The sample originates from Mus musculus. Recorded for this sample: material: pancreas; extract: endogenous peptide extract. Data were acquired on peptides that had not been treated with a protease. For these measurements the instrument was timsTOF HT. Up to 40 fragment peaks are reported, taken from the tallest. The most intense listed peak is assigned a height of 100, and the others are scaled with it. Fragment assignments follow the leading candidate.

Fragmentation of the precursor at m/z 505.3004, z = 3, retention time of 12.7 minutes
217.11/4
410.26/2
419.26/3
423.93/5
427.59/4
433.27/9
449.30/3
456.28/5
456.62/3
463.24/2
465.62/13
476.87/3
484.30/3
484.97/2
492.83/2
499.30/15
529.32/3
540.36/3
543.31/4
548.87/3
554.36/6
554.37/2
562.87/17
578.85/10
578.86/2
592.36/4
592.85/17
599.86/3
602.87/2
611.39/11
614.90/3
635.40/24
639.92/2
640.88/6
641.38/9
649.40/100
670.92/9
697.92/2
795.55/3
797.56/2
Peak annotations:
217.11: y2
670.92: y12^2
543.31: b9^2
592.85: b10^2
649.40: b11^2
697.92: b12^2
640.88: b11-17^2
499.30: precursor-18^3
641.38: b11-17^2 13C
Match: [+42.0106]-MNSKAKKRVVLPT (confidence 0.90)
PTMs: acetylation on the N-terminus
Theoretical neutral mass: 1512.8810 Da
Mass error: -1.1 ppm
Precursor neutral mass: 1512.879 Da
Order not fixed by the main ion series: N2-V9